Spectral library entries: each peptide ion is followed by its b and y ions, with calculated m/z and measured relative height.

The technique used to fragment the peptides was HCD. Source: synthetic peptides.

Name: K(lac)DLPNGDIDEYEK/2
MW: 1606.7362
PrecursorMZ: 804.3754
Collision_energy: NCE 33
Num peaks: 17
147.1128 9 y1
276.1554 5 y2
316.1503 99 b2
429.2344 67 b3
439.2187 10 y3
568.2613 14 y4
590.2618 18 y10++
646.8039 3 y11++
683.2883 16 y5
796.3723 13 y6
911.3993 3 y7
925.4625 2 b8
968.4207 20 y8
1082.4636 19 y9
1179.5165 100 y10
1292.6005 13 y11
1407.6274 6 y12

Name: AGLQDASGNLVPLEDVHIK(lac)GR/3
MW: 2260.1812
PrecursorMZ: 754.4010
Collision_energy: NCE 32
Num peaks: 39
129.0659 3 b2
175.1190 11 y1
232.1404 6 y2
242.1499 31 b3
273.1739 1 y4++
341.7034 6 y5++
370.2085 8 b4
391.2376 5 y6++
432.2565 19 y3
448.7511 1 y7++
485.2354 11 b5
513.2723 12 y8++
545.3406 10 y4
569.8144 5 y9++
618.3408 80 y10++
643.3046 1 b7
667.8750 13 y11++
682.3995 19 y5
700.3260 1 b8
724.4170 2 y12++
781.4679 9 y6
809.9492 2 y14++
814.3690 5 b9
853.4652 3 y15++
888.9838 1 y16++
896.4948 9 y7
915.4733 1 b18++
927.4531 4 b10
946.4973 8 y17++
1010.5266 1 y18++
1025.5375 13 y8
1026.5215 7 b11
1044.0420 1 b20++
1067.0686 1 y19++
1138.6215 4 y9
1235.6743 100 y10
1236.6583 74 b13
1334.7427 9 y11
1447.8268 1 y12

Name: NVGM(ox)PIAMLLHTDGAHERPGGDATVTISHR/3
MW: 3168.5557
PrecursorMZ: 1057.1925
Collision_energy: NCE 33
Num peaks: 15
175.1190 21 y1
214.1186 18 b2
271.1401 18 b3
418.1755 5 b4
613.3416 6 y5
880.9430 28 y17++
884.4948 13 y8
988.9803 13 y19++
1057.5171 100 b20++
1114.0518 21 y21++
1170.5938 17 y22++
1210.6174 10 y12
1236.1140 17 y23++
1271.6326 24 y24++
1376.7010 38 y26++

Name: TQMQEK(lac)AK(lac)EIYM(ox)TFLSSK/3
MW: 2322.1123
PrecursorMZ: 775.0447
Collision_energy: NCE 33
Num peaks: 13
147.1128 54 y1
234.1448 27 y2
321.1768 54 y3
434.2609 31 y4
445.2078 19 b7++
581.3293 15 y5
682.3770 39 y6
818.3713 16 b6
829.4124 43 y7
992.4758 100 y8
1105.5598 57 y9
1218.5671 10 b9
1234.6024 73 y10

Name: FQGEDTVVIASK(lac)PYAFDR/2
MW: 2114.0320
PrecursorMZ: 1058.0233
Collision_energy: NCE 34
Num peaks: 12
175.1190 76 y1
276.1343 25 b2
333.1557 14 b3
437.2143 17 y3
768.3675 69 y6
968.4836 20 y7
1055.5156 53 y8
1126.5527 100 y9
1239.6368 81 y10
1338.7052 91 y11
1437.7737 22 y12
1839.9124 13 y16

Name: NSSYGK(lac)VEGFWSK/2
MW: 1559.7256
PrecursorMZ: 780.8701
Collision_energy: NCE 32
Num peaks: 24
147.1128 46 y1
202.0822 100 b2
234.1448 56 y2
289.1143 12 b3
355.1612 3 b6++
420.2242 54 y3
452.1776 2 b4
509.1991 4 b5
555.2849 3 y9++
567.2925 19 y4
571.2617 1 b10++
624.3140 50 y5
664.3013 3 b11++
709.3151 9 b6
723.8486 1 y12++
753.3566 63 y6
808.3835 7 b7
852.4250 65 y7
937.4261 3 b8
994.4476 5 b9
1052.5411 16 y8
1109.5626 73 y9
1272.6259 23 y10
1359.6580 18 y11

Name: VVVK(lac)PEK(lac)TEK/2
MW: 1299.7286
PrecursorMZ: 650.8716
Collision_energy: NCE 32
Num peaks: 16
147.1128 6 y1
199.1441 48 b2
276.1554 2 y2
298.2125 6 b3
377.2031 3 y3
402.2109 3 y6++
462.7737 1 b7++
498.3286 5 b4
502.2690 13 y7++
513.2975 1 b8++
551.8032 6 y8++
577.3192 8 y4
803.4146 100 y6
1003.5306 20 y7
1102.5990 22 y8
1201.6675 1 y9

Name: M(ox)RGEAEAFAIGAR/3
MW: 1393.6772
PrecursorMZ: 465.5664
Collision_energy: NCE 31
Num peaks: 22
175.1190 100 y1
208.6344 4 y4++
246.1561 6 y2
281.1261 6 b5++
303.1775 74 y3
317.6872 2 y6++
345.6474 6 b6++
361.1653 6 b3
416.2616 80 y4
453.2456 1 y9++
454.7002 8 b8++
487.2987 83 y5
490.2079 11 b4
546.2776 2 y11++
561.2449 15 b5
634.3671 11 y6
690.2875 33 b6
705.4042 39 y7
761.3246 79 b7
834.4468 3 y8
908.3931 6 b8
979.4302 7 b9

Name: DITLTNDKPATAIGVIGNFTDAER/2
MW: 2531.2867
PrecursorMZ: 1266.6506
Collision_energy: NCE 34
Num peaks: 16
175.1190 32 y1
229.1183 22 b2
330.1660 27 b3
375.1987 31 y3
443.2500 11 b4
738.3417 11 y6
880.4705 9 y17++
909.4061 21 y8
1022.4902 24 y9
1178.5801 40 y11
1179.5948 16 b23++
1291.6641 15 y12
1362.7012 18 y13
1463.7489 9 y14
1534.7860 8 y15
1631.8387 100 y16

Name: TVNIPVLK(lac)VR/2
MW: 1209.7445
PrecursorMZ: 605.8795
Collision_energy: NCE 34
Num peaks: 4
175.1190 29 y1
201.1234 16 b2
428.2504 87 b4
624.3715 100 b6

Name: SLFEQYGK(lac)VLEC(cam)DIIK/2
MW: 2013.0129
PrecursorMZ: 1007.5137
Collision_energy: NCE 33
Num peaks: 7
147.1128 100 y1
201.1234 85 b2
260.1969 22 y2
348.1918 21 b3
477.2344 21 b4
488.3079 11 y4
833.9214 20 y13++

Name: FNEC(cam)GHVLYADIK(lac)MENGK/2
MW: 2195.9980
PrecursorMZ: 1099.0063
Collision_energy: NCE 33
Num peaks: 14
147.1128 33 y1
204.1343 56 y2
262.1186 31 b2
318.1772 91 y3
391.1612 21 b3
447.2198 63 y4
578.2603 100 y5
778.3763 75 y6
891.4604 42 y7
1006.4874 36 y8
1077.5245 44 y9
1240.5878 52 y10
1353.6719 80 y11
1452.7402 26 y12